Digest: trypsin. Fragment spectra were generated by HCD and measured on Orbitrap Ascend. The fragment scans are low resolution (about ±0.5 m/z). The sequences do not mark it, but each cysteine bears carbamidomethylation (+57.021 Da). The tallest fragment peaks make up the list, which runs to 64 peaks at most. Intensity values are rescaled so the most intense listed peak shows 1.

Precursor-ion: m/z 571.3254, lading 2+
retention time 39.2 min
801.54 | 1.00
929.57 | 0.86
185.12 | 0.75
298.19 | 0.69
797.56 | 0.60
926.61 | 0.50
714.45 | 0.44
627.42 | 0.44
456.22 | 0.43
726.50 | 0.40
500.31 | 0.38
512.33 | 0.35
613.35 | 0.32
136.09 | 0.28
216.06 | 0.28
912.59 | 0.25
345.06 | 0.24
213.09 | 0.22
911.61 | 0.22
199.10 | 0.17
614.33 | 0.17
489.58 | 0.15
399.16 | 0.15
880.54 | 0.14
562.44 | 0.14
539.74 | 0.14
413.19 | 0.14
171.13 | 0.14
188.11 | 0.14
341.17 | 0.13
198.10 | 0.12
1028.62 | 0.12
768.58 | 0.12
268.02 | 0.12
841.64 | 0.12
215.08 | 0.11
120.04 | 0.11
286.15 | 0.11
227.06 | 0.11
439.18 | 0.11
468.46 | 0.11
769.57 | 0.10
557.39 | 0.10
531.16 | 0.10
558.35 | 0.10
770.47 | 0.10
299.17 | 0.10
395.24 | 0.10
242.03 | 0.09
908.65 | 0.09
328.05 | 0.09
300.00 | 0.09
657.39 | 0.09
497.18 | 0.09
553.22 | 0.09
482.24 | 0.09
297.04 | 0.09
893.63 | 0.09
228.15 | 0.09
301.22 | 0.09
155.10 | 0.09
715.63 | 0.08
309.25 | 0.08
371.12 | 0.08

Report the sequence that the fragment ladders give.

The neutral mass is 1140.636 Da for the 2+ precursor at m/z 571.3254.

The y series goes from the C-terminus, and its starting value is water plus a proton (19.018):
y? 185.12: +166.10 = an open gap
y? 298.19: +113.07 = L/I
y? 413.19: +115.00 = D
y? 500.31: +87.12 = S
y? 613.35: +113.04 = L/I
y? 714.45: +101.10 = T
y? 801.54: +87.09 = S
y? 929.57: +128.03 = K/Q
y? 1028.62: +99.05 = V
Gap between the last y ion and the whole peptide (MH+): 113.02 = L/I

From a start of one proton (1.007), the b ions read from the N-terminal end:
b2 213.09: +212.08 = a gap that could be D + P, or L/I + V
b3 341.17: +128.08 = K/Q

Result: LV(K/Q)STLSDL[166.10 Da], incomplete where a mass is shown. Mass does not tell L from I, so L stands for either.

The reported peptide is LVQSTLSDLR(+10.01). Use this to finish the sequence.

R(+10.01) accounts for the 166.10 gap (calc. 166.109).
The whole peptide comes to 1140.638 Da, against 1140.636 measured.

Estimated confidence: very strong
Matched peaks: 185.12 (y1); 213.09 (b2); 298.19 (y2); 341.17 (b3); 395.24 (y3-H2O); 413.19 (y3); 482.24 (y4-H2O); 500.31 (y4); 512.33 (b5-NH3); 562.44 (parent-H2O 2+); 613.35 (y5); 614.33 (y5 isotope); 714.45 (y6); 715.63 (y6 isotope); 801.54 (y7); 929.57 (y8); 1028.62 (y9)